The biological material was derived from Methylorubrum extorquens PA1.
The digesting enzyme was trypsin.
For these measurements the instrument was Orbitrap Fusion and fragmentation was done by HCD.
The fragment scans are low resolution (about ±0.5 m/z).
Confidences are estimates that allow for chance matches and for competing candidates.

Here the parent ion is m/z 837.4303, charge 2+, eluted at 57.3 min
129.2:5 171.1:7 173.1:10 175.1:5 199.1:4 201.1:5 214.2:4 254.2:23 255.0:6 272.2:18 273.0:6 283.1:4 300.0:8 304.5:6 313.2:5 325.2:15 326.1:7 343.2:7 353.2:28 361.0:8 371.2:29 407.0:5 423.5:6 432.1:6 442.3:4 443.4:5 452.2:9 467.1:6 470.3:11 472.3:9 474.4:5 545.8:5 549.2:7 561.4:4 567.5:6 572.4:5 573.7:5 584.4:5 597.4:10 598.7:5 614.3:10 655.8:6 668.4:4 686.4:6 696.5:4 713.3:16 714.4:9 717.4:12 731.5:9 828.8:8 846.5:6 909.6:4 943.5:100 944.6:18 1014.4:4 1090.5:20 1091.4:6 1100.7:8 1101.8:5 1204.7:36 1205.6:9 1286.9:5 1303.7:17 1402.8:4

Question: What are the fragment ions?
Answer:
- y1, 175.1
- y4, 474.4
- y7, 717.4
- y8, 846.5
- y9, 943.5
- y9^2+, 472.3
- y10, 1090.5
- y10^2+, 545.8
- y11, 1204.7
- y12, 1303.7
- y13, 1402.8
- b2, 171.1
- b3, 272.2
- b4, 371.2
- b5, 470.3
- b6, 584.4
- b7, 731.5
- b10, 1014.4
- b3-H2O, 254.2
- b4-H2O, 353.2
- b5-H2O, 452.2
- b7-H2O, 713.3
- a4, 343.2
- a5, 442.3
- precursor-H2O^2+, 828.8
- y9 M+1, 944.6
- y10 M+1, 1091.4
- y11 M+1, 1205.6

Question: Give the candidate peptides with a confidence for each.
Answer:
1) VATVVNFPEGGEAVER, probability 99%

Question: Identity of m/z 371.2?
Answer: m/z 371.2 is b4: the first 4 residues (VATV), charge 1+.

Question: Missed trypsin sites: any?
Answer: None.